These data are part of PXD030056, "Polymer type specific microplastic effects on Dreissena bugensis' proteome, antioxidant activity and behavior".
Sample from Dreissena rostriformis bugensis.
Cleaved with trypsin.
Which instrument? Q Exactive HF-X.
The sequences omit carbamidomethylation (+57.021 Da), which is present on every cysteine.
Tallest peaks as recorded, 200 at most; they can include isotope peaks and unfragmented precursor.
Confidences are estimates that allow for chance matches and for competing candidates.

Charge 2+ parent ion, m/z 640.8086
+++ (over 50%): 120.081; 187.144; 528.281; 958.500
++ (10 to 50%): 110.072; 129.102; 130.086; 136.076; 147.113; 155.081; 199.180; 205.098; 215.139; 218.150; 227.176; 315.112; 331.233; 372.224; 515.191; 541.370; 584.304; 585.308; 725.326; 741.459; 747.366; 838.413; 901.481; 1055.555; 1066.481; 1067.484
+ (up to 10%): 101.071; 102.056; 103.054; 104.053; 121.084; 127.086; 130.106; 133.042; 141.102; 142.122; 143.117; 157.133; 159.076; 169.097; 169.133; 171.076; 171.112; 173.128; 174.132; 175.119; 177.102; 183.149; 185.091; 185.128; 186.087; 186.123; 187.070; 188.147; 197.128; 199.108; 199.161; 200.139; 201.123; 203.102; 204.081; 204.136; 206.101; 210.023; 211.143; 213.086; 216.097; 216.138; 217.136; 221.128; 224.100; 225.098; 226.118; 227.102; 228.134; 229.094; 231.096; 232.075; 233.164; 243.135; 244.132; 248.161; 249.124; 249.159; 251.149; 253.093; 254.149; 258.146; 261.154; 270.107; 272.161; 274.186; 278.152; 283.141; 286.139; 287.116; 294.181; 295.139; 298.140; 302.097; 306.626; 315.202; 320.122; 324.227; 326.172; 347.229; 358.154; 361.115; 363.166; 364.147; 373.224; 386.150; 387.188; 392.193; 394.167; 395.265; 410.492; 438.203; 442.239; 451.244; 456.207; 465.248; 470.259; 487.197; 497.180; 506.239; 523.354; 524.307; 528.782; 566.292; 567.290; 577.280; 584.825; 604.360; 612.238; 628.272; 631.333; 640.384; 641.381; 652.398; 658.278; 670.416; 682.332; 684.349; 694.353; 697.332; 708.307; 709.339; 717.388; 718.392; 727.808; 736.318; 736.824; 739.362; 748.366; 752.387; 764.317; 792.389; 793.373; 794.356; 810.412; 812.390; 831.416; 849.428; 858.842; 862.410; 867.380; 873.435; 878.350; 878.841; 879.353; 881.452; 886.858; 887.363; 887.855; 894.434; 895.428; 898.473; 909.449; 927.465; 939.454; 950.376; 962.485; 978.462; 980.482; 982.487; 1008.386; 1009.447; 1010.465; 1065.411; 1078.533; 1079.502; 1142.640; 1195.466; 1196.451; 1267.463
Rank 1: TLGDFYPDGPAK (very strong)
Modified residues: none
Error: -4.5 ppm
Matched intensity: 36%
Bonds covered: 9 of 11
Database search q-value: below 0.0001
From protein: Aldehyde dehydrogenase (DPMN_011978, A0A9D4S0V5)
Order not fixed by the main ion series: T1-L2, P7-D8
What each peak is: F immonium (120.081), a2 (187.144), y6 (584.304), y1-H2O (129.102), y4 (372.224), y10 (1066.481), y1 (147.113), b2 (215.139), y2 (218.150), y10 13C (1067.484), y1-NH3 (130.086), Y immonium (136.076), y7 (747.366), y6 13C (585.308), y2-NH3 (201.123), y8 (894.434), F immonium 13C (121.084), y6-H2O (566.292), y2-H2O (200.139), y3 (315.202), b3 (272.161), a2 13C (188.147), b2-H2O (197.128), internal-GPA (226.118), b4 (387.188), internal-GDF (320.122), y7 13C (748.366), y4 13C (373.224), internal-PDG (270.107), y1-H2O 13C (130.106), y6-H2O 13C (567.290), b3-H2O (254.149), internal-LGD (286.139)
Probably mixed in: ILPGCAEPLLAK (2+), giving b2 (227.176), b3 (324.227), y3 (331.233), y5 (541.370), y6 (670.416), b8 (838.413), y8 (901.481), y9 (958.500), y10 (1055.555)